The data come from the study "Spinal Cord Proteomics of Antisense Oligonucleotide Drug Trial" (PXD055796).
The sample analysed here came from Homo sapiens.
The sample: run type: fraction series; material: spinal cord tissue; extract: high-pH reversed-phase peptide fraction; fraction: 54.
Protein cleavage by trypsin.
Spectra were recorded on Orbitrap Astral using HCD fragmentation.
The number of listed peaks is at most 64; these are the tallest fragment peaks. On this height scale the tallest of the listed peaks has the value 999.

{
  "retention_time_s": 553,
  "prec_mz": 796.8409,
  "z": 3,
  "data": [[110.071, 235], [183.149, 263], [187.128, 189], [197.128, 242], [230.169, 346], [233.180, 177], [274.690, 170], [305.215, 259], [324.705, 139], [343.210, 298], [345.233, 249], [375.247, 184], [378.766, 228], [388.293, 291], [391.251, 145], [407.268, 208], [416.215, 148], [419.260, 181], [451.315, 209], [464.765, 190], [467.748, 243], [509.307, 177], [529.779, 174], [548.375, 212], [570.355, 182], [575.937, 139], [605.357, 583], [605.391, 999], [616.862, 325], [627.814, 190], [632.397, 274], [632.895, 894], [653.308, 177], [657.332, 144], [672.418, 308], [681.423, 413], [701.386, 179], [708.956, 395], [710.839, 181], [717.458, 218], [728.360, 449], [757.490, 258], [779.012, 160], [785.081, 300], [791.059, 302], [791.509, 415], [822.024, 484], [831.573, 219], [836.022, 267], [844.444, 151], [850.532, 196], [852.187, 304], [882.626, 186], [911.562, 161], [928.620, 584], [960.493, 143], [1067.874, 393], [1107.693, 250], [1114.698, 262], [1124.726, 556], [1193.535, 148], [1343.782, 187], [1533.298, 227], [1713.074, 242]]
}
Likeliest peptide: [+304.2071]-NVSNLK[+304.2071]PVPLIGPK[+304.2071]
Assignment confidence: secure, 99%
Next best: nothing close
Calculated monoisotopic mass: 2387.5086 Da
Share of listed intensity explained: 38%
Cleavages seen: 11 of 13
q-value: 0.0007
Organism: Homo sapiens
Observed mass: 2387.501 Da
Order not fixed by the main ion series: V2-S3, N4-L5
Peak annotations: 274.690 (y(2)++), 305.215 (cleaved tag), 419.260 (b(1)), 451.315 (y(1)), 548.375 (y(2)), 605.357 (b(3)), 605.391 (y(3)), 632.895 (b(6)++), 672.418 (b(7)-H2O++), 681.423 (b(7)++), 701.386 (b(4)-H2O), 757.490 (internal-NLK[+304.2071]P), 779.012 (y(9)++), 831.573 (y(5)), 836.022 (b(10)++), 928.620 (y(6)), 1107.693 (y(8)-NH3), 1124.726 (y(8))